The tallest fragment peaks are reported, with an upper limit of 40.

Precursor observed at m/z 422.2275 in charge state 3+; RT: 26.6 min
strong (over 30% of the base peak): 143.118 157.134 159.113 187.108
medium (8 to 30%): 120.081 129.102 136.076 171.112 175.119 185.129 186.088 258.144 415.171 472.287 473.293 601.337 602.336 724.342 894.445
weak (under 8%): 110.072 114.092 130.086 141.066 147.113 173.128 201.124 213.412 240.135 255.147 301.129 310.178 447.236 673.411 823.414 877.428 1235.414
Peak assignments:
- 147.113: y1
- 310.178: y2
- 447.236: y3
- 724.342: y5
- 823.414: y6
- 894.445: y7
- 185.129: b2
- 129.102: y1-H2O
- 130.086: y1-NH3
- 877.428: y7-NH3
- 157.134: a2
- 240.135: int SVA-H2O
- 258.144: int SVA
- 415.171: int YNH
- 110.072: H immonium
- 136.076: Y immonium
Peptide call: ALSVAVYNHYK 99%
Elemental formula: C59H89N15O16; Monoisotopic mass: 1263.6612 Da; Mass error: -0.4 ppm; Share of listed intensity explained: 41%; Bonds covered: 7 of 10; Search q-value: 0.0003; Neutral mass: 1263.661 Da

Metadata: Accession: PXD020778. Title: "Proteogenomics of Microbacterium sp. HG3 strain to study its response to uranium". The sample was obtained from Microbacterium sp. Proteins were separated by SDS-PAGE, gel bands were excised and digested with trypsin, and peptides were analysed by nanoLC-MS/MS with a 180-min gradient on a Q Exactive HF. Conditions of this sample: strain: HG3. Proteins were digested with trypsin. Instrument: Q Exactive HF.